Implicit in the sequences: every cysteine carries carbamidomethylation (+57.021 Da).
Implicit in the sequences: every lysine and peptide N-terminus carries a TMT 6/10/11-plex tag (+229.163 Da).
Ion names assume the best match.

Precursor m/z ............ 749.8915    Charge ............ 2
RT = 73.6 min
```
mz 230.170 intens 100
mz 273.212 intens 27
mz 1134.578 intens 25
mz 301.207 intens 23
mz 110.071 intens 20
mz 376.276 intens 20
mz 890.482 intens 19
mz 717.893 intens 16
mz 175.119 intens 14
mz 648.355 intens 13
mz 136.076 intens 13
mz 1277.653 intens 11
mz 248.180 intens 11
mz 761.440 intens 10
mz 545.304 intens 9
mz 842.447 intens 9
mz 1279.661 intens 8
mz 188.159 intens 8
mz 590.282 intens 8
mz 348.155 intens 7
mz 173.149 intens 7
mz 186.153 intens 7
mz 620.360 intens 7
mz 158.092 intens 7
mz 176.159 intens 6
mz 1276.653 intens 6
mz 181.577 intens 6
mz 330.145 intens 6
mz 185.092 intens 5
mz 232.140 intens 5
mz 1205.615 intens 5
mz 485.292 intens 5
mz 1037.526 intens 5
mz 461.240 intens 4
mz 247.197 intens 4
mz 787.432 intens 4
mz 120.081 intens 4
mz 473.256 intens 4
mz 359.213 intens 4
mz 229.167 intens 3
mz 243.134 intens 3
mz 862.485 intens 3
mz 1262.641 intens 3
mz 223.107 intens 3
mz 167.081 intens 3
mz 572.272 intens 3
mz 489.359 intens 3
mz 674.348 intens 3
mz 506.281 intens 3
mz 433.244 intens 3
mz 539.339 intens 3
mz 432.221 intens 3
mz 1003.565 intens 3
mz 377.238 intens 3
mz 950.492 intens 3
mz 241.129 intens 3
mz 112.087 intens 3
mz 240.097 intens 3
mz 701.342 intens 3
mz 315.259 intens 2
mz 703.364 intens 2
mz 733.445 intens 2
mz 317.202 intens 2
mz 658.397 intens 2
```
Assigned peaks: 112.087 = immonium R-NH3, 136.076 = immonium Y, 158.092 = y1-NH3, 175.119 = y1, 230.170 = cleaved tag, 273.212 = a1, 301.207 = b1, 330.145 = internal-PSY-H2O, 348.155 = internal-PSY, 432.221 = y4-CH4SO, 461.240 = internal-PSYL, 485.292 = b3, 545.304 = y5-CH4SO, 590.282 = internal-PSYLE, 620.360 = a4, 648.355 = b4, 674.348 = y6-CH4SO, 703.364 = internal-PSYLEI, 717.893 = p-CH4SO++, 733.445 = a5, 761.440 = b5, 787.432 = y7-CH4SO, 862.485 = a6, 890.482 = b6, 950.492 = y8-CH4SO, 1003.565 = b7, 1037.526 = y9-CH4SO, 1134.578 = y10-CH4SO
Peptide matches:
1. APSYLEISSM(+15.99)R, confident, 99%
Molecular formula: C62[13C]4H108N15[15N]O21S; Calculated mass: 1497.7700 Da; Mass error: -1.0 ppm; Explained intensity: 63%; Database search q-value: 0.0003; Organism: Mus musculus; Measured neutral mass: 1497.768 Da; Stretches of unproven order: P2-S3, S8-M10

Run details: Sampled organism(s): Mus musculus. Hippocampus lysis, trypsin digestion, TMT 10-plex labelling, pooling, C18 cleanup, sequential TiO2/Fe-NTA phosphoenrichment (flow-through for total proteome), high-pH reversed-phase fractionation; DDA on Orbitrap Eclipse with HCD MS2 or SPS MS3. Sample details: strain: C57BL/6J background; material: hippocampus; time: postnatal day 20; extract: total proteome (phospho-enrichment flow-through), high-pH reversed-phase fraction; tmt mix: 5 control and 5 Ndr1/2 double knockout hippocampi; fraction: high-pH fraction 4. The digestion used trypsin. Fragment spectra were generated by HCD and measured on Orbitrap Eclipse.